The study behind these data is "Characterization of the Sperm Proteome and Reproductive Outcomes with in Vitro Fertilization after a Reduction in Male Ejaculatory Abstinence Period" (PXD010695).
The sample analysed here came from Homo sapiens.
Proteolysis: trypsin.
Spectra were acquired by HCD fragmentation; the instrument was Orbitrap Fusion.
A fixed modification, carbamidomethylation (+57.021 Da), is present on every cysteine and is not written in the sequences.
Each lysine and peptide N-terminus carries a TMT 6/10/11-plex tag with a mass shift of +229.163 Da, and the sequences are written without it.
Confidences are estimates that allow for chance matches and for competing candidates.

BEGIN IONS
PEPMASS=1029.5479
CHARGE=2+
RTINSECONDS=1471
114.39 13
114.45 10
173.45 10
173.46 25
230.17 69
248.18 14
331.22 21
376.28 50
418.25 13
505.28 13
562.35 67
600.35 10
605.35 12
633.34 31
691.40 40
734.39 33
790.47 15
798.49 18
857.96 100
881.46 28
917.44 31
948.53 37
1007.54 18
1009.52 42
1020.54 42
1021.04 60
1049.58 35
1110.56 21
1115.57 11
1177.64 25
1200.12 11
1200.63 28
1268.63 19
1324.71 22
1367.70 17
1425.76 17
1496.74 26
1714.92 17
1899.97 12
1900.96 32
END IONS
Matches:
#1 TSSQTFQTGTVEWK (99%)
Formula: C86[13C]8H146N20[15N]2O29
Error: -1.1 ppm
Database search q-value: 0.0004
Protein match: Peptide-N(4)-(N-acetyl-beta-glucosaminyl)asparagine amidase (NGLY1, Q96IV0)
Residues whose order the peaks leave open: G9-T10
Assigned peaks: whole tag at 230.17 | y2 at 562.35 | parent-NH3++ at 1021.04 | y1 at 376.28 | b7 at 1009.52 | parent-H2O++ at 1020.54 | y3 at 691.40 | y6 at 948.53 | y7 at 1049.58 | b5 at 734.39 | b4 at 633.34 | b6 at 881.46 | b12 at 1496.74 | y8 at 1177.64 | y9 at 1324.71 | b8 at 1110.56 | b1 at 331.22 | b10 at 1268.63 | y10 at 1425.76 | b11 at 1367.70 | y4 at 790.47 | b3 at 505.28 | b2 at 418.25 | a4 at 605.35